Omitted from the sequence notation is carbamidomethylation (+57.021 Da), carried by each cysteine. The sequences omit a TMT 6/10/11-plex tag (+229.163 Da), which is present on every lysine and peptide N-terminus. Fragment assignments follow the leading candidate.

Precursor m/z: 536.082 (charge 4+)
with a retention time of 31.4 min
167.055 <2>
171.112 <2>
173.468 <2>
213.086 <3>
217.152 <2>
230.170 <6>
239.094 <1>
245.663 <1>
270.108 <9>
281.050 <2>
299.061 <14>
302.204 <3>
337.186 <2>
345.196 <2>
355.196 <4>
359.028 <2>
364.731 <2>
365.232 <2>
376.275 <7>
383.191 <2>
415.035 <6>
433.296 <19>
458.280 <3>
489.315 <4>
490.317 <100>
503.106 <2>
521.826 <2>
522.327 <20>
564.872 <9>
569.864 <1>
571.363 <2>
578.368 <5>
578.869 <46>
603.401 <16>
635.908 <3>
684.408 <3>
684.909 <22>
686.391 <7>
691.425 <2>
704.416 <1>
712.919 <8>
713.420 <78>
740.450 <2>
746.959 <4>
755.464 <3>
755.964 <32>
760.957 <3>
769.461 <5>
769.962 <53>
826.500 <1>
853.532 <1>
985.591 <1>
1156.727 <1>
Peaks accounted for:
* 171.112 = internal GL
* 213.086 = internal PD
* 217.152 = y_2^2+
* 230.170 = intact tag
* 245.663 = y_3^2+
* 270.108 = internal PDG
* 302.204 = y_4^2+
* 345.196 = b_1
* 376.275 = y_1
* 383.191 = internal IPDG
* 433.296 = y_2
* 458.280 = b_2
* 490.317 = y_3
* 522.327 = b_5^2+
* 569.864 = b_6-H2O^2+
* 571.363 = b_3
* 578.869 = b_6^2+
* 603.401 = y_4
* 684.909 = b_8^2+
* 686.391 = b_4
* 704.416 = b_9-H2O^2+
* 713.420 = b_9^2+
* 760.957 = b_10-H2O^2+
* 769.962 = b_10^2+
* 826.500 = b_11^2+
* 985.591 = y_8
* 1156.727 = b_6
Best hit: DLLDKIPDGLIGGK
Chance of being right: 0.99
Alternatives: none in contention
Theoretical neutral mass: 2140.3076 Da
Bond coverage: 12 of 13
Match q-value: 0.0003
Taxon: Chaetomium thermophilum
Neutral mass: 2140.299 Da

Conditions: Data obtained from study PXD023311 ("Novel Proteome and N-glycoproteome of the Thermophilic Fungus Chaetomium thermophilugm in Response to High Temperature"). Source species: Thermochaetoides thermophila. The sample: strain: CGMCC 3.17990; material: mycelium; medium: CCM medium; time: 3 days growth; temperature: 30, 50 and 55 °C mixed in one TMT set; fraction: 12. Proteolysis was carried out with trypsin. Mass spectrometer: Q Exactive Plus. Fragmentation method: HCD.